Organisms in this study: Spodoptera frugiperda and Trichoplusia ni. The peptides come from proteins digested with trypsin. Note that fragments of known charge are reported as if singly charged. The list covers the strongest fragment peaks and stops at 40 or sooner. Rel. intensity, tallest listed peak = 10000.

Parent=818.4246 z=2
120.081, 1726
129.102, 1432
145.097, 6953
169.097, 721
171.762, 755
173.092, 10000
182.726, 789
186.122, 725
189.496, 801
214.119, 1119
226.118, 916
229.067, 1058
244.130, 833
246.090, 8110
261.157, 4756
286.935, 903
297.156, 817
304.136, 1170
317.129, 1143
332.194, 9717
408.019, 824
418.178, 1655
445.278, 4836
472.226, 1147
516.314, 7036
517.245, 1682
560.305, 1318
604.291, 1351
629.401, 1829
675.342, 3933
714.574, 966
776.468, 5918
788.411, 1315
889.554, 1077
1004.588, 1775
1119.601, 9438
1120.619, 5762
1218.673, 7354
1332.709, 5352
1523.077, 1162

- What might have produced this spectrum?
  TAMNVN[+0.9840]DIFLAIANK
Certainty: 0.99

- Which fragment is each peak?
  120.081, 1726 [Imm-F]
129.102, 1432 [y1-H2O]
145.097, 6953 [a2]
169.097, 721 [unknown]
171.762, 755 [unknown]
173.092, 10000 [b2]
182.726, 789 [unknown]
186.122, 725 [int(NV-CO)]
189.496, 801 [unknown]
214.119, 1119 [int(NV)]
226.118, 916 [unknown]
229.067, 1058 [unknown]
244.130, 833 [y2-NH3]
246.090, 8110 [int(MN)]
261.157, 4756 [y2]
286.935, 903 [unknown]
297.156, 817 [unknown]
304.136, 1170 [b3]
317.129, 1143 [int(AMN)]
332.194, 9717 [y3]
408.019, 824 [unknown]
418.178, 1655 [b4]
445.278, 4836 [y4]
472.226, 1147 [unknown]
516.314, 7036 [y5]
517.245, 1682 [b5]
560.305, 1318 [y10²⁺]
604.291, 1351 [unknown]
629.401, 1829 [y6]
675.342, 3933 [unknown]
714.574, 966 [unknown]
776.468, 5918 [y7]
788.411, 1315 [unknown]
889.554, 1077 [y8]
1004.588, 1775 [y9]
1119.601, 9438 [y10]
1120.619, 5762 [unknown]
1218.673, 7354 [y11]
1332.709, 5352 [y12]
1523.077, 1162 [unknown]

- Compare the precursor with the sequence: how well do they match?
  The error is +0.5 ppm, given a calculated m/z of 818.4242.

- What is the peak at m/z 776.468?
  m/z 776.468: y7, the last 7 residues (FLAIANK), charge 1+.

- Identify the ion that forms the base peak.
  m/z 173.092 is b2: the first 2 residues (TA), charge 1+.

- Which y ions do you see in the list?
  y2, y3, y4, y5, y6, y7, y8, y9, y10, y11 and y12.